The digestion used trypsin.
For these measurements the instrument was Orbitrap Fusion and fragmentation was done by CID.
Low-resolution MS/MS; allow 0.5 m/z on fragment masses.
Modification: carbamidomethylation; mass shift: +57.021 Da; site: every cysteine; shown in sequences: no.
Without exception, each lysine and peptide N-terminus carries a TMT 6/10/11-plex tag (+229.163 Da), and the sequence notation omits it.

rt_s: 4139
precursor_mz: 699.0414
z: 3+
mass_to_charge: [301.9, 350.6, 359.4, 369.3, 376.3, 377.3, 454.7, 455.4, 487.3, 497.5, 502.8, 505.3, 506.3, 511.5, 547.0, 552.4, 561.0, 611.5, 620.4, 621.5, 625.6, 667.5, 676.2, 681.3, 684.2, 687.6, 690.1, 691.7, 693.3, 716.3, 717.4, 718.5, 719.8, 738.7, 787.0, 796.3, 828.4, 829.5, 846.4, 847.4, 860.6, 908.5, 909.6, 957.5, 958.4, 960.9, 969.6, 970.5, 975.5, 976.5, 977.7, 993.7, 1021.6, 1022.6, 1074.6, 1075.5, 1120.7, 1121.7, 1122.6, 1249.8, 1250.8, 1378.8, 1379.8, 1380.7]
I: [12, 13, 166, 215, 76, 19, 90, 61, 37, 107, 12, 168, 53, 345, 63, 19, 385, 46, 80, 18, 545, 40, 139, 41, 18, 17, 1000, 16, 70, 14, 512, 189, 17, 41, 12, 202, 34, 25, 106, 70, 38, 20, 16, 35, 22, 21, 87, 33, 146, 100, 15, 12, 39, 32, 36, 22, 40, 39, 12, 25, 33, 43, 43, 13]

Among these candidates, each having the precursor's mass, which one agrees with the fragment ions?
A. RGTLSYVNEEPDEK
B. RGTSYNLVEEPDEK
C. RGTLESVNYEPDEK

Result: B, RGTSYNLVEEPDEK. b and y ions matched: 19 for A, 21 for B and 15 for C.

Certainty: almost certain
Assigned peaks:
ion	m/z
y1	376.3
y2	505.3
y3	620.4
y4	717.4
y4 2+	359.4
y5	846.4
y6	975.5
y7	1074.6
b6	908.5
b6 2+	454.7
b7	1021.6
b7 2+	511.5
b8	1120.7
b8 2+	561.0
b9	1249.8
b9 2+	625.6
b10	1378.8
b10 2+	690.1
b12 2+	796.3
b13 2+	860.6
y2-H2O	487.3
y5-H2O	828.4
y6-H2O	957.5
y1 M+1	377.3
y2 M+1	506.3
y3 M+1	621.5
y4 M+1	718.5
y5 M+1	847.4
y6 M+1	976.5
b7 M+1	1022.6
y7 M+1	1075.5
b10 M+1	1379.8